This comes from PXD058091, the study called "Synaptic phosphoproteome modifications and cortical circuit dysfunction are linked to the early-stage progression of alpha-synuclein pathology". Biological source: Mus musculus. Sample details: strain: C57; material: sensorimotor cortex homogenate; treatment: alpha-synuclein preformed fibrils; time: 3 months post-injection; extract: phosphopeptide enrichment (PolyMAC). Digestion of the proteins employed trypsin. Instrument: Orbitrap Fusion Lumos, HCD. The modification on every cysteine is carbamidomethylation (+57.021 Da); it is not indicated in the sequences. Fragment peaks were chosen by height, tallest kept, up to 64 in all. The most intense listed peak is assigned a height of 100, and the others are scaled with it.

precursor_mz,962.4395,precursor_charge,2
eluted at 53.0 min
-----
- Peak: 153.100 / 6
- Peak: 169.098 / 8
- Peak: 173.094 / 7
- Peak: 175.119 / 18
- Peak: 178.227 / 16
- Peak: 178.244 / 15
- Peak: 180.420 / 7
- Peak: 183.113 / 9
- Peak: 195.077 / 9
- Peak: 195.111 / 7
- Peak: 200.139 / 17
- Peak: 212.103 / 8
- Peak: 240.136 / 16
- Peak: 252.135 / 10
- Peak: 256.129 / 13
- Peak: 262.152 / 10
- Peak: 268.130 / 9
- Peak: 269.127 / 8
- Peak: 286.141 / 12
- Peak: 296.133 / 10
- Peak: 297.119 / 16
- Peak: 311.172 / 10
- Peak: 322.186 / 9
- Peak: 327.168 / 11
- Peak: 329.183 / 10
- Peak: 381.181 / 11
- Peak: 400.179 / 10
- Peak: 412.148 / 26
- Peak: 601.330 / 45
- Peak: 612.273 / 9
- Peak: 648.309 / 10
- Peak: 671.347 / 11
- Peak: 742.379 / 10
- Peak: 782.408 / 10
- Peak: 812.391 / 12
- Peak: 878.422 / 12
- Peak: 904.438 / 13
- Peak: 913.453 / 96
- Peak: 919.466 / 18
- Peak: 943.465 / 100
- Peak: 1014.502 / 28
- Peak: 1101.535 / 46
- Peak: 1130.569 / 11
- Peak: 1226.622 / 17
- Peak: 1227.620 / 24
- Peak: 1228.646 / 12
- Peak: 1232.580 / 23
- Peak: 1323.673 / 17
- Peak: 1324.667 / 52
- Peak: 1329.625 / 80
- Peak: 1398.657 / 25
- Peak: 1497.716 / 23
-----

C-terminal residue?
Arginine [R].

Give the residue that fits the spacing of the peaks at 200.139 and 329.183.
Between the peaks lies a gap of 129.044, matching glutamate (E), for which the residue mass is 129.043.

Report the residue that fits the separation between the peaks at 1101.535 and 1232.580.
The spacing of 131.045 matches methionine (M), whose residue mass is 131.040.

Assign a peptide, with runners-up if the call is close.
AKEVS(+79.97)PMSAPNMPSIER
Confidence: very strong
Lower-ranked matches: nothing close

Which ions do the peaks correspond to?
| m/z | ion |
|---|---|
| 169.098 | internal-AP |
| 175.119 | y1 |
| 183.113 | b2-NH3 |
| 200.139 | b2 |
| 212.103 | internal-PN |
| 256.129 | internal-SAP |
| 311.172 | b3-H2O |
| 329.183 | b3 |
| 601.330 | y5 |
| 812.391 | b8-H3PO4 |
| 913.453 | p-H3PO4++ |
| 943.465 | y8 |
| 1014.502 | y9 |
| 1101.535 | y10 |
| 1232.580 | y11 |
| 1329.625 | y12 |
| 1398.657 | y13-H3PO4 |
| 1497.716 | y14-H3PO4 |